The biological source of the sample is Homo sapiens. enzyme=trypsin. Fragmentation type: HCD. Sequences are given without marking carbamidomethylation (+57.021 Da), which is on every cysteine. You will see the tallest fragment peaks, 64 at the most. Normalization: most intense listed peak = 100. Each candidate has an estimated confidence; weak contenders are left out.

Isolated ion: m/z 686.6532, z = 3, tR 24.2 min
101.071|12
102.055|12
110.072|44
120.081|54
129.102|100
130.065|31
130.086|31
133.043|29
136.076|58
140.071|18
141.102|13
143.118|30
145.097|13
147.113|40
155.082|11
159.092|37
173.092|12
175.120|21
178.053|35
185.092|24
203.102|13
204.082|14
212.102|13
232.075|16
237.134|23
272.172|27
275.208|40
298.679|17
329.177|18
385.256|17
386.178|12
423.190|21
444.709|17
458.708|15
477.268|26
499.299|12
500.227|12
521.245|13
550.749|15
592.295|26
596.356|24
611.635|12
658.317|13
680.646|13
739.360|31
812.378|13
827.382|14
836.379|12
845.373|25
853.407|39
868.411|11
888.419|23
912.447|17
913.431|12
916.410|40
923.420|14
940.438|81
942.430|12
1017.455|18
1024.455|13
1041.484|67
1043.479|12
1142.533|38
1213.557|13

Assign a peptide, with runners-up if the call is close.
GDGRLWCATTSNFDSDKK - very strong

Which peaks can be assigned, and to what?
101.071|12 none
102.055|12 none
110.072|44 none
120.081|54 F immonium
129.102|100 y1-H2O
130.065|31 none
130.086|31 y1-NH3
133.043|29 C(cam) immonium
136.076|58 none
140.071|18 none
141.102|13 none
143.118|30 none
145.097|13 internal-AT-CO
147.113|40 y1
155.082|11 internal-AT-H2O
159.092|37 W immonium
173.092|12 internal-AT
175.120|21 none
178.053|35 none
185.092|24 internal-TT-H2O
203.102|13 internal-TT
204.082|14 internal-CA-CO
212.102|13 none
232.075|16 internal-CA
237.134|23 none
272.172|27 none
275.208|40 y2
298.679|17 none
329.177|18 none
385.256|17 none
386.178|12 b4
423.190|21 b7(2+)
444.709|17 none
458.708|15 b8(2+)
477.268|26 y4
499.299|12 none
500.227|12 b9-H2O(2+)
521.245|13 y9(2+)
550.749|15 b10-H2O(2+)
592.295|26 y5
596.356|24 none
611.635|12 none
658.317|13 none
680.646|13 precursor-H2O(3+)
739.360|31 y6
812.378|13 none
827.382|14 none
836.379|12 y7-NH3
845.373|25 b7
853.407|39 y7
868.411|11 none
888.419|23 a8
912.447|17 none
913.431|12 none
916.410|40 b8
923.420|14 none
940.438|81 y8
942.430|12 none
1017.455|18 b9
1024.455|13 y9-NH3
1041.484|67 y9
1043.479|12 none
1142.533|38 y10
1213.557|13 none

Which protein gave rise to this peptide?
Matrix metalloproteinase-9 (MMP9, P14780), residues 367 to 384.

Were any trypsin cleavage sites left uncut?
Missed sites: 2, after R4 and K17.

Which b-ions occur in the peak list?
b4, b7, b8 and b9.

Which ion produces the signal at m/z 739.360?
The m/z 739.360 peak is y6, meaning the last 6 residues (FDSDKK), charge 1+.